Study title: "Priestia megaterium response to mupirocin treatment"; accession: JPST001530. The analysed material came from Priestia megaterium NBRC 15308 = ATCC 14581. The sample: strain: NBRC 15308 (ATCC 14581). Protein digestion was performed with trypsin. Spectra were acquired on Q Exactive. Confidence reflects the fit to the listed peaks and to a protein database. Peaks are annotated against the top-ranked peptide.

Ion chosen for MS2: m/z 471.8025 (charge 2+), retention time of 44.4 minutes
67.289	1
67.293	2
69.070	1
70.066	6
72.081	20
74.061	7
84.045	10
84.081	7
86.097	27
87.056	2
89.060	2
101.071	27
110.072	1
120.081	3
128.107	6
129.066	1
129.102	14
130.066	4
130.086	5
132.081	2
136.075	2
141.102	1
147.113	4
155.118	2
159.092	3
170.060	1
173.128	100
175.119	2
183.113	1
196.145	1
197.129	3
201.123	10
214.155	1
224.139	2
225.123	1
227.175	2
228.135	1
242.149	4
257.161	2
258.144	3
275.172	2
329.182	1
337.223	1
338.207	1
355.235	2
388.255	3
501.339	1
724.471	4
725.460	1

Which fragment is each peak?
y1 +K at 147.113 | y2 +Q at 275.172 | y3 +L at 388.255 | y4 +L at 501.339 | b2 +TV at 201.123 | b3 +Q at 329.182 | y1-H2O at 129.102 | y1-NH3 at 130.086 | y2-H2O at 257.161 | y2-NH3 at 258.144 | y6-NH3 at 725.460 | b2-H2O at 183.113 | a1 at 74.061 | a2 at 173.128 | int(QL-CO) at 214.155 | int(LL) at 227.175 | int(VQ) at 228.135 | int(QL) at 242.149 | int(QLL) at 355.235 | imm V at 72.081 | imm Q-NH3 at 84.045 | imm K-NH3 at 84.081 | imm L/I at 86.097 | imm Q at 101.071

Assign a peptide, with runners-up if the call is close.
TVQLLLQK [high, 99%]

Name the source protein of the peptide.
MazG family protein (BG04_2352, A0A0B6AIS0), residues 99 to 106.

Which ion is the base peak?
Assignment for m/z 173.128: a2, i.e. the first 2 residues (TV), charge 1+, minus CO.

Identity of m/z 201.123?
Peak at m/z 201.123, assigned b2: the first 2 residues (TV), charge 1+.

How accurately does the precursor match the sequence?
Calculation gives m/z 471.8028, hence an error of -0.6 ppm.